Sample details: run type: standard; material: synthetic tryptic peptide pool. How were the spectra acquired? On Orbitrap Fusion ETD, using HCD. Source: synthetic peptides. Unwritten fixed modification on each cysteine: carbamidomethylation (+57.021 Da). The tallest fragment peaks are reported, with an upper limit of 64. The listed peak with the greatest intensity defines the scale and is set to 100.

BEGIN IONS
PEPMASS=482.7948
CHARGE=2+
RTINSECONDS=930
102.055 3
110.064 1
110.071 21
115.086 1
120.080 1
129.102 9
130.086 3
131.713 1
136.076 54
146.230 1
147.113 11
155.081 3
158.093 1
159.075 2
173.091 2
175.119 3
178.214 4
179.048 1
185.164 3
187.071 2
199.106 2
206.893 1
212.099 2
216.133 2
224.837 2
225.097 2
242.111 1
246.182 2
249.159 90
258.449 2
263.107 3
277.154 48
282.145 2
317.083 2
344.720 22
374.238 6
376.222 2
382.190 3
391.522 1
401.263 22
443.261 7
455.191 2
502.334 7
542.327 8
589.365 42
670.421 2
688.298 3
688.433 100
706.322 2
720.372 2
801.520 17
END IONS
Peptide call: YLVSKQVK
Match probability: 0.99
Close rivals: none close
Chemical formula: C45H77N11O12
Intensity explained: 83%
Bond coverage: 7 of 7
Measured neutral mass: 963.575 Da
Fragment assignments:
- 129.102: y1-H2O
- 130.086: y1-NH3
- 136.076: imm. Y
- 147.113: y1
- 216.133: internal SK
- 246.182: y2
- 249.159: a2
- 277.154: b2
- 344.720: y6(2+)
- 374.238: y3
- 376.222: b3
- 401.263: y7(2+)
- 443.261: internal VSKQ
- 502.334: y4
- 589.365: y5
- 670.421: y6-H2O
- 688.433: y6
- 801.520: y7